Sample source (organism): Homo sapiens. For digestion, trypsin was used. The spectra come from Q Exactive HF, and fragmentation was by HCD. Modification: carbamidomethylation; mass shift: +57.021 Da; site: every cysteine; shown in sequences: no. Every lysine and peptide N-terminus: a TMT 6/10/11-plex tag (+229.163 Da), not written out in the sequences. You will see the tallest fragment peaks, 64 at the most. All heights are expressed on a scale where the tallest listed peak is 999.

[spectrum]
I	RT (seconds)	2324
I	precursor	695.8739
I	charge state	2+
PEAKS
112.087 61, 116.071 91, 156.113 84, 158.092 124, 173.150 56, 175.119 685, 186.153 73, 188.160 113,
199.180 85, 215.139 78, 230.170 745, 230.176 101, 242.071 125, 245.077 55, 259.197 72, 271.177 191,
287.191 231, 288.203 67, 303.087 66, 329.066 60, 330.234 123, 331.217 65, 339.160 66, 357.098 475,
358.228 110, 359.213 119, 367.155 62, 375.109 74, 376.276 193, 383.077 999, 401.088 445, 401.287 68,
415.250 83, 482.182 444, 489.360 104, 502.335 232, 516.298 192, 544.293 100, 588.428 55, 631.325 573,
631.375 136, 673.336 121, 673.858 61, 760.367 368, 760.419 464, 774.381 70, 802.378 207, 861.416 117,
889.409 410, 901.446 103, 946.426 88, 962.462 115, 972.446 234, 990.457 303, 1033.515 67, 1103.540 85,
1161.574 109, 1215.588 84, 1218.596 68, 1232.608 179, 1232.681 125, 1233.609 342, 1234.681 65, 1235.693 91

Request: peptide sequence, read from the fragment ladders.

The precursor at m/z 695.8739, charge 2+, has a neutral mass of 1389.733 Da.

y series, C-terminal residue first, counted from water plus a proton (19.018):
y1 175.119: +156.101 = R
y2 288.203: +113.084 = L/I
y3 401.287: +113.084 = L/I
y4 502.335: +101.048 = T
y5 631.375: +129.040 = E
y6 760.419: +129.044 = E
y? 1033.515: +273.096 = possibly C(+57.02) + L/I, or S + W
Last y ion to whole peptide (MH+): 357.23 = possibly Q, or A + G, after taking off the terminal +229.16

With a proton (1.007) as the starting point, the b ladder from the N-terminus reads:
b1 287.191: +286.184 = G with the terminal +229.16
b2 358.228: +71.037 = A
b3 415.250: +57.022 = G
b4 516.298: +101.048 = T
b5 631.325: +115.027 = D
b6 760.367: +129.042 = E
b7 889.409: +129.042 = E
b8 990.457: +101.048 = T
b9 1103.540: +113.083 = L/I
MH+ less water exceeds the last b ion by 269.19, corresponding to possibly L/I + R

The peptide comes out as GAGTDEETLIR, calculated mass 1389.730 Da. The masses do not tell L from I, so that choice is not read from the ladders.

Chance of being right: 0.99
Annotated peaks: 175.119: y1; 288.203: y2; 401.287: y3; 502.335: y4; 631.375: y5; 760.419: y6; 1033.515: y9; 287.191: b1; 358.228: b2; 415.250: b3; 516.298: b4; 631.325: b5; 760.367: b6; 889.409: b7; 990.457: b8; 1103.540: b9; 158.092: y1-NH3; 271.177: y2-NH3; 972.446: b8-H2O; 259.197: a1; 330.234: a2; 861.416: a7; 962.462: a8; 215.139: int TL; 245.077: int DE; 112.087: imm(R-NH3); 230.170: whole tag
Likely interfering peptide: EGQEEVLK (2+, m/z 695.40): 376.276: y1; 489.360: y2; 544.293: b3; 588.428: y3; 673.336: b4; 802.378: b5; 901.446: b6